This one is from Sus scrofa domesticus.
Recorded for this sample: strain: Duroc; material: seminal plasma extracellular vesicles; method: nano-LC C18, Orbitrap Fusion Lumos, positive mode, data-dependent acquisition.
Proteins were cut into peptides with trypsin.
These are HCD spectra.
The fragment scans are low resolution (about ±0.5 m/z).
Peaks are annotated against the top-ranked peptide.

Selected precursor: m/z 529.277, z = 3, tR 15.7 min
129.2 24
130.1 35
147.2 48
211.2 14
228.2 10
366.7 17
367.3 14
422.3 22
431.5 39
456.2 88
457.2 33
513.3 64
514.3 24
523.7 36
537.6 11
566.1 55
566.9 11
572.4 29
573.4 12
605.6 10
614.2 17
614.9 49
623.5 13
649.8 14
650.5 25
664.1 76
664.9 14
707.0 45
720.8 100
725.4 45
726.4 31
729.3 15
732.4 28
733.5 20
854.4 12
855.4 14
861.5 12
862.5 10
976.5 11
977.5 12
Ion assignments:
  147.2 y1 +K
  572.4 y5
  732.4 y6 +C[Carbamidomethyl]
  366.7 y6^2
  861.5 y7 +E
  431.5 y7^2
  976.5 y8 +D
  537.6 y9^2 +P
  566.1 y10^2 +G
  623.5 y11^2 +N[Deamidated]
  228.2 b2 +AR
  456.2 b4 +IN[Deamidated]
  513.3 b5 +G
  725.4 b7 +PD
  854.4 b8 +E
  664.1 b12^2
  720.8 b13^2 +I
  129.2 y1-H2O
  130.1 y1-NH3
  422.3 y7-H2O^2
  211.2 b2-NH3
  614.2 b11^2 or y11-H2O^2
  457.2 b4+i
  514.3 b5+i
  573.4 y5+i
Peptide matches:
#1 ARIN[Deamidated]GPDEC[Carbamidomethyl]GRVIK - 98%
Monoisotopic mass: 1584.8042 Da | Matched intensity: 72% | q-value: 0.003 | Neutral mass: 1584.809 Da